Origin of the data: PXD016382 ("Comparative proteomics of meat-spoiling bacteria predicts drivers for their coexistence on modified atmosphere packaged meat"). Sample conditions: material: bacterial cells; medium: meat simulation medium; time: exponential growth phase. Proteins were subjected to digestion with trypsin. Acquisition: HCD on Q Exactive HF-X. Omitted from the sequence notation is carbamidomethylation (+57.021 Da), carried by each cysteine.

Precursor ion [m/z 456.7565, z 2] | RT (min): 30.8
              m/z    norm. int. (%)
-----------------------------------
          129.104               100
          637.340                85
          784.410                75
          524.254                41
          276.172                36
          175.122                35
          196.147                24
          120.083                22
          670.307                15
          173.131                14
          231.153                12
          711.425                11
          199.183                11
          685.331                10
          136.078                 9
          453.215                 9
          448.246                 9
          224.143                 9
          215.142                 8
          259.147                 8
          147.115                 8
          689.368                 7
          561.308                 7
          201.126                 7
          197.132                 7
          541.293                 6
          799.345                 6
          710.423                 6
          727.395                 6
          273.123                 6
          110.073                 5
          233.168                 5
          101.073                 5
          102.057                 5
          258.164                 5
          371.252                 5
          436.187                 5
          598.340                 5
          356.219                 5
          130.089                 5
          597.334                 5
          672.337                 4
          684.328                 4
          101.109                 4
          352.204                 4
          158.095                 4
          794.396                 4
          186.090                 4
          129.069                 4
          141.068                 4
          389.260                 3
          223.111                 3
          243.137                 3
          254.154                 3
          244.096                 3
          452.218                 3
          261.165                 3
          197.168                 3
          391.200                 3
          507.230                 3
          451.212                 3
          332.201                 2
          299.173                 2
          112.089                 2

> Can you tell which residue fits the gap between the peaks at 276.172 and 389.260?
The spacing of 113.088 matches leucine or isoleucine (L/I), whose residue mass is 113.084.

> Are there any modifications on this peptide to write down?
No, nothing to report.

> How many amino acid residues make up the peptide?
Number of residues: 7.

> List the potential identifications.
KFIAYDR
Confidence: secure
Other possibilities: none

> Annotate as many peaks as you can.
101.109: a1
112.089: R-17 immonium
120.083: F immonium
136.078: Y immonium
158.095: y1-17
175.122: y1
233.168: int(FI-28)
258.164: b2-18
259.147: b2-17
261.165: int(FI)
273.123: y2-17
276.172: b2
332.201: int(FIA)
371.252: b3-18
389.260: b3
436.187: y3-17
448.246: p-17^2
453.215: y3
507.230: y4-17
524.254: y4
637.340: y5
784.410: y6